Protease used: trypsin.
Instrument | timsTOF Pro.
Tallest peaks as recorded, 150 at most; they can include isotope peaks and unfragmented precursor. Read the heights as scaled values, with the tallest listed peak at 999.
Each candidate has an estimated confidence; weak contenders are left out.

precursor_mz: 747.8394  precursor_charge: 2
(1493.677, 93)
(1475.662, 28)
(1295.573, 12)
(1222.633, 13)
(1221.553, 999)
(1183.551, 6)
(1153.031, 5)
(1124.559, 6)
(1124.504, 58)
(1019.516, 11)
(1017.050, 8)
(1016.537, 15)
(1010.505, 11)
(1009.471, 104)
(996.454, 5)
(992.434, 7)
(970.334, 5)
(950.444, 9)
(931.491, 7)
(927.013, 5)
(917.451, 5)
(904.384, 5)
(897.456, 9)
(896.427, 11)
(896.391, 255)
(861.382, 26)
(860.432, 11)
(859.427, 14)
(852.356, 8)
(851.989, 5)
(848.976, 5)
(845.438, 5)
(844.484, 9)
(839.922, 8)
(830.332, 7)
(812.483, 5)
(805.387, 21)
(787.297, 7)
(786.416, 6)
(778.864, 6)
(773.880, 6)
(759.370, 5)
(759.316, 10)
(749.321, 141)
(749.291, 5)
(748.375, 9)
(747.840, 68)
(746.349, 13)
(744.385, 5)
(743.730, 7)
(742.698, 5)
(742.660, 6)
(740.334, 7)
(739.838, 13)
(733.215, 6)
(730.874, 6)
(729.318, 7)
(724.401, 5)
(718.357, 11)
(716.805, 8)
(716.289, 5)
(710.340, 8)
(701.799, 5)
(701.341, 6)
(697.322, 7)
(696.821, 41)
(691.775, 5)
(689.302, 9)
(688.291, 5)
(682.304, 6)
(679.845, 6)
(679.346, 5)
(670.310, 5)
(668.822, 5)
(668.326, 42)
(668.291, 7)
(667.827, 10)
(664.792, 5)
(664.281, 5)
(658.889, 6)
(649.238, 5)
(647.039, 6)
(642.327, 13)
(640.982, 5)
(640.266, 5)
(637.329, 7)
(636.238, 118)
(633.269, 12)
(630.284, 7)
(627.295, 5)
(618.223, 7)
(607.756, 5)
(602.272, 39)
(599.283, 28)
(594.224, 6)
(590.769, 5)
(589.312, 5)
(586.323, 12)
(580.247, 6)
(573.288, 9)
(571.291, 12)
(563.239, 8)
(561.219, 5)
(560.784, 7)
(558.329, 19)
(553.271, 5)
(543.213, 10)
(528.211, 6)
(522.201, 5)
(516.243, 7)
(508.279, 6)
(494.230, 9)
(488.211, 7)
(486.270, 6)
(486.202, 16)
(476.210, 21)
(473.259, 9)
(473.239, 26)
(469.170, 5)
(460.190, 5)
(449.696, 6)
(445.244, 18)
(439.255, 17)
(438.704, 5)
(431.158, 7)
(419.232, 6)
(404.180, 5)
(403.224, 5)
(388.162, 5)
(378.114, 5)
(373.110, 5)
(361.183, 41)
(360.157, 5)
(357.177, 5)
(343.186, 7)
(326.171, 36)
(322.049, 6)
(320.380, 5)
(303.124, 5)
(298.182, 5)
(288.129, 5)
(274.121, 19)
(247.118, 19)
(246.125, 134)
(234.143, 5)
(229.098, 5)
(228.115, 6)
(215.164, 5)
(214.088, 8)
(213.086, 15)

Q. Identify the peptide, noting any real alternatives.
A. C(cam)LPDIFLC(cam)DGER
Chance of being right: 99%

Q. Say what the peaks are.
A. 361.183 y3, 476.210 y4, 636.238 y5, 896.391 y7, 1009.471 y8, 1124.504 y9, 1221.553 y10, 667.827 y11(2+), 274.121 b2, 486.202 b4, 599.283 b5, 859.427 b7, 618.223 y5-H2O, 992.434 y8-NH3, 602.272 y10-H2O(2+), 246.125 a2, 571.291 a5, 747.840 prec(2+), 213.086 int. PD, 326.171 int. LPD, 439.255 int. LPDI, 473.239 int. PDIF, 586.323 int. PDIFL, 746.349 int. PDIFLC(cam), 860.432 b7 iso1
Probable second peptide in the scan: TPDC(cam)TLYNFFSK [z=2] - 234.143 y2, 642.327 y5, 688.291 b6, 805.387 y6, 1019.516 y8